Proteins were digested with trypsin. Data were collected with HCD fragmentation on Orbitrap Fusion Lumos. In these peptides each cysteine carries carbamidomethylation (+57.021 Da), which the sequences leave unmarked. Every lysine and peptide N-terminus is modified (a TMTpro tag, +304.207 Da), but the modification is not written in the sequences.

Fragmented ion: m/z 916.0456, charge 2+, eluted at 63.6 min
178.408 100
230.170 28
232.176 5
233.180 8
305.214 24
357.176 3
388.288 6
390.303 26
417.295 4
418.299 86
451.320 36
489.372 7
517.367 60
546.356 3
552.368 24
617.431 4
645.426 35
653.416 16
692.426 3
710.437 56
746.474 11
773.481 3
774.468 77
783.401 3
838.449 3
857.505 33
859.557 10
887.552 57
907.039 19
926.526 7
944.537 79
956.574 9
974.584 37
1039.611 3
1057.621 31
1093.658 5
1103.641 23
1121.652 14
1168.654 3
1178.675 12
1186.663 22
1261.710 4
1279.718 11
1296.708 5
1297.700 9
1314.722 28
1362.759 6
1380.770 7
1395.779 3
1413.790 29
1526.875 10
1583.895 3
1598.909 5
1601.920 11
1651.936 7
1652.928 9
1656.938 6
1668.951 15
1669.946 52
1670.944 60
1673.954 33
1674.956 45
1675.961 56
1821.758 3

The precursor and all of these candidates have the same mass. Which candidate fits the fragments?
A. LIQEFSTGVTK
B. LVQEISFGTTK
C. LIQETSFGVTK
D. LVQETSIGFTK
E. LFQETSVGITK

Answer: B
Count of matched b and y ions: 6 for A, 20 for B, 6 for C, 13 for D and 6 for E.

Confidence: 0.99
Peak identities: [(451.320, "y1+"), (552.368, "y2+"), (653.416, "y3+"), (710.437, "y4+"), (857.505, "y5+"), (944.537, "y6+"), (1057.621, "y7+"), (1186.663, "y8+"), (1314.722, "y9+"), (1413.790, "y10+"), (418.299, "b1+"), (517.367, "b2+"), (645.426, "b3+"), (774.468, "b4+"), (887.552, "b5+"), (974.584, "b6+"), (1121.652, "b7+"), (1178.675, "b8+"), (1279.718, "b9+"), (1380.770, "b10+"), (692.426, "y4-H2O+"), (926.526, "y6-H2O+"), (1039.611, "y7-H2O+"), (1168.654, "y8-H2O+"), (1296.708, "y9-H2O+"), (1297.700, "y9-NH3+"), (1395.779, "y10-H2O+"), (956.574, "b6-H2O+"), (1103.641, "b7-H2O+"), (1261.710, "b9-H2O+"), (1362.759, "b10-H2O+"), (390.303, "a1+"), (489.372, "a2+"), (617.431, "a3+"), (746.474, "a4+"), (859.557, "a5+"), (1093.658, "a7+"), (907.039, "precursor-H2O++"), (357.176, "internal-VQE"), (305.214, "cleaved tag")]